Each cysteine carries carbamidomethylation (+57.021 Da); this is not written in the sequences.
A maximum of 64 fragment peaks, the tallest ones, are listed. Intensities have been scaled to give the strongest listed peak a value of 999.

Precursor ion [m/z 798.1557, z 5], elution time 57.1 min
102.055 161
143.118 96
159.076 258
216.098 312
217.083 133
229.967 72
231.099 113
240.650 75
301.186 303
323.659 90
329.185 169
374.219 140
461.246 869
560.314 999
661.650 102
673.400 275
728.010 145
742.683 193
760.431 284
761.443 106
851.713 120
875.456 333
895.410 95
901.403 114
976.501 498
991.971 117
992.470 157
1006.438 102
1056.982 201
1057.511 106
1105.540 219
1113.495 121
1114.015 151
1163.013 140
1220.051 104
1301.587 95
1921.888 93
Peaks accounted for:
374.219  y3+
461.246  y4+
560.314  y5+
673.400  y6+
760.431  y7+
875.456  y8+
976.501  y9+
1105.540  y10+
159.076  b2+
216.098  b3+
329.185  b4+
991.971  b21-H3PO4++
301.186  a4+
217.083  internal DT
231.099  internal TE
102.055  imm. E
992.470  b21-H3PO4++ 13C
Putative peptide: TGGIGDS[+79.9663]RPPSFHPHAGGGSQENLDNDTETDSLVSAQR
Conf.: 35%
Runners-up: TGGIGDSRPPS[+79.9663]FHPHAGGGSQENLDNDTETDSLVSAQR, 30%; TGGIGDSRPPSFHPHAGGGS[+79.9663]QENLDNDTETDSLVSAQR, 25%
Organism: Homo sapiens

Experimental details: The sample originates from Homo sapiens. Cleaved with trypsin. The method of fragmentation was HCD.